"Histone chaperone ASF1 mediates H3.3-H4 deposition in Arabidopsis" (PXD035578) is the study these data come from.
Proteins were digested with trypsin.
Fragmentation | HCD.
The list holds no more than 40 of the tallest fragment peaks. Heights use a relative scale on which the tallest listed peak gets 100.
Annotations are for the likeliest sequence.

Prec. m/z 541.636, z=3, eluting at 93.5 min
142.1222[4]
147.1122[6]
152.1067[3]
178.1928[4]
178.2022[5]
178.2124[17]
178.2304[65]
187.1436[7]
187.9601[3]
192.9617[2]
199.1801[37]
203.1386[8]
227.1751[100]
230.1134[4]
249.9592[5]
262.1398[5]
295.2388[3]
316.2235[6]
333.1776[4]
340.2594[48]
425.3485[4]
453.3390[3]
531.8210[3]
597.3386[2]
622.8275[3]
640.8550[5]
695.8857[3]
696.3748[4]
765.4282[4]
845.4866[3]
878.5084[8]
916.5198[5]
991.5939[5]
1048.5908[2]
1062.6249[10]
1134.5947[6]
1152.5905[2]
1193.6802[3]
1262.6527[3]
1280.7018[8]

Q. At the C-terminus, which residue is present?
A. That is lysine (K).

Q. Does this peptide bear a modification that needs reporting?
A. No, none.

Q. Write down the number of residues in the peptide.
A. Its length is 14 residues.

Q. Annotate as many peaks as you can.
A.
147.1122 → y1
262.1398 → y2
333.1776 → y3
765.4282 → y6
878.5084 → y7
991.5939 → y8
1062.6249 → y9
531.8210 → y9(2+)
1193.6802 → y10
597.3386 → y10(2+)
1280.7018 → y11
640.8550 → y11(2+)
695.8857 → y12-H2O(2+)
696.3748 → y12-NH3(2+)
187.1436 → a2

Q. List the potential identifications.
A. LTQSMAIIRYIADK [high, 99%]

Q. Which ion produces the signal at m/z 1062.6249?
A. m/z 1062.6249 = y9; the last 9 residues (AIIRYIADK), charge 1+.